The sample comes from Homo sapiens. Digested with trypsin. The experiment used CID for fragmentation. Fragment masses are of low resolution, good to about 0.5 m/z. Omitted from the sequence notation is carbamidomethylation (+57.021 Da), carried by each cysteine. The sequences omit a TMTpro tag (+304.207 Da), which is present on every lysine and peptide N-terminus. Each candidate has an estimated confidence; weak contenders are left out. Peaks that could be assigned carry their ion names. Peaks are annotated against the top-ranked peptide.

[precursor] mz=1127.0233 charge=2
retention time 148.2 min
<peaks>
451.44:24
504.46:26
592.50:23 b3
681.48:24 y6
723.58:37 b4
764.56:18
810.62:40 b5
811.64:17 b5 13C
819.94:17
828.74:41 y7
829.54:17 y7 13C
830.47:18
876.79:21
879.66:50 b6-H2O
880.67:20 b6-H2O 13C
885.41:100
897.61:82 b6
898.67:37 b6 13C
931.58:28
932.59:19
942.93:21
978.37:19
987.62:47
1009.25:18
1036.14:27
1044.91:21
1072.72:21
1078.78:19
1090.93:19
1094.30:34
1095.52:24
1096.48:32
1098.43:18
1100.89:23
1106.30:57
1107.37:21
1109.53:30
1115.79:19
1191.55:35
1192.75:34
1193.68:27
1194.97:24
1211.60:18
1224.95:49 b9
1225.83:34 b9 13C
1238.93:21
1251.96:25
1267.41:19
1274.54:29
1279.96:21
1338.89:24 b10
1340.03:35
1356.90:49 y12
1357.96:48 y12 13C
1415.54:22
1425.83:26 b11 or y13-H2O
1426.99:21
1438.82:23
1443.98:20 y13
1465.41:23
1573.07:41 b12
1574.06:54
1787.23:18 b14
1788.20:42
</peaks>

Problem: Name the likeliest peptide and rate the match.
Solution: MGVMSSPTENSFTLDADF - very strong

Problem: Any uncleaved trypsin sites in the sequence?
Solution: The peptide contains none.

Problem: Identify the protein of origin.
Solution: Ribonucleoside-diphosphate reductase subunit M2 (RRM2, P31350), residues 372 to 389.

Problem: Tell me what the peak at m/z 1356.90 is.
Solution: The ion y12 accounts for m/z 1356.90: the last 12 residues (PTENSFTLDADF), charge 1+.

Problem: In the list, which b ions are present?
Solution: b3, b4, b5, b6, b9, b10, b12 and b14.